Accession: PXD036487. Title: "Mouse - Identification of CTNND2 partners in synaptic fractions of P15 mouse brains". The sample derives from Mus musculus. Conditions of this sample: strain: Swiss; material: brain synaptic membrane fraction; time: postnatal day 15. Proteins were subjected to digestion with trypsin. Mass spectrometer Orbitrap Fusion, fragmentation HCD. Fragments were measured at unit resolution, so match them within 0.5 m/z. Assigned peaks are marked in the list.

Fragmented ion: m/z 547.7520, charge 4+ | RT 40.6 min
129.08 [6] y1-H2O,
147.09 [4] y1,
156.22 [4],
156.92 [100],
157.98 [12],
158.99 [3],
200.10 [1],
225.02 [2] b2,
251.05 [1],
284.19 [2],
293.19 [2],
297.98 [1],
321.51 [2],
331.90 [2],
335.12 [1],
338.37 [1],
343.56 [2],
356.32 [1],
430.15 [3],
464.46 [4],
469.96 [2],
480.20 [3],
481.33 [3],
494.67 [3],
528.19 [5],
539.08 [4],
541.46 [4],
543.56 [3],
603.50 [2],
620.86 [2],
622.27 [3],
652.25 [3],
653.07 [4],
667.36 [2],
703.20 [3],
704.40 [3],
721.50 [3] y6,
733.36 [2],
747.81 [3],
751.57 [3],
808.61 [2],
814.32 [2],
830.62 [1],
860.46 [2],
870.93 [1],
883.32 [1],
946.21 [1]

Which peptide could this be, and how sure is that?
SHRGM[Oxidation]TPAEAEM[Oxidation]HFLENAK (firm)

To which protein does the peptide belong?
Band 4.1-like protein 3 (Epb41l3, Q9WV92), residues 281 to 299 (not unique: other genes encoding it, 1).

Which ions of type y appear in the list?
y1 and y6.